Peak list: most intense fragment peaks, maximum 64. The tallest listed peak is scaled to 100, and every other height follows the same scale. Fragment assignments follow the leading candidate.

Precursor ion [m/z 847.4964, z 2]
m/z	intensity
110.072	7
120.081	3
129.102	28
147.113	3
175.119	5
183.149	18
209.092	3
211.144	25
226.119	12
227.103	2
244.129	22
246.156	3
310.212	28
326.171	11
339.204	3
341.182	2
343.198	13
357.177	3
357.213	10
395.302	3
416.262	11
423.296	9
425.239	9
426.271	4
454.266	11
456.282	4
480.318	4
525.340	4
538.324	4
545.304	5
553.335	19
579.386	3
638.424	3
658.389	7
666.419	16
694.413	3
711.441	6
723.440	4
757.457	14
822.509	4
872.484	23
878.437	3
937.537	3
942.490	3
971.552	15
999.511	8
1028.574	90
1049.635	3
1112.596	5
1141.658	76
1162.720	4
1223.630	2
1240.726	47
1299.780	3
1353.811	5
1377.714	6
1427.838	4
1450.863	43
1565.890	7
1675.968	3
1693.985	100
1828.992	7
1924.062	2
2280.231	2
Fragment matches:
m/z 1693.99: precursor
m/z 1028.57: y10
m/z 1141.66: y11
m/z 1240.73: y12
m/z 1450.86: y14
m/z 310.21: int PIV
m/z 211.14: int PI
m/z 872.48: y8
m/z 244.13: b2
m/z 553.34: b5
m/z 183.15: int PI-28
m/z 666.42: b6
m/z 971.55: y9
m/z 757.46: y7
m/z 226.12: b2-18
m/z 326.17: int DPI
m/z 416.26: y4
m/z 454.27: b4
m/z 425.24: int DPIV
m/z 423.30: int PIVL
m/z 658.39: y6
m/z 1565.89: y15
m/z 175.12: y1
m/z 1353.81: y13
m/z 545.30: y5
m/z 525.34: a5
m/z 822.51: b8
m/z 723.44: b7
m/z 426.27: a4
m/z 480.32: int PIVLG
m/z 937.54: b9
m/z 638.42: a6
m/z 246.16: y2
m/z 579.39: int PIVLGV
m/z 227.10: b2-17
m/z 341.18: b3
ID: KDPIVLGVDVLEGIAR (confidence 0.99)
Chemical formula: C76H132N20O23
Calculated monoisotopic mass: 1692.9774 Da
Error: +0.5 ppm
Intensity explained: 82%

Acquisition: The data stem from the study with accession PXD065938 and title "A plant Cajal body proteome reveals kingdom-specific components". Sample source (organism): Nicotiana benthamiana. The sample: material: leaf; extract: streptavidin-enriched biotinylated proteins; treatment: biotin labelling; method: Q Exactive HF, top7; pooled peak list. The protease used was trypsin. Processing: isotope clusters collapsed and converted to charge 1; other peaks left as measured.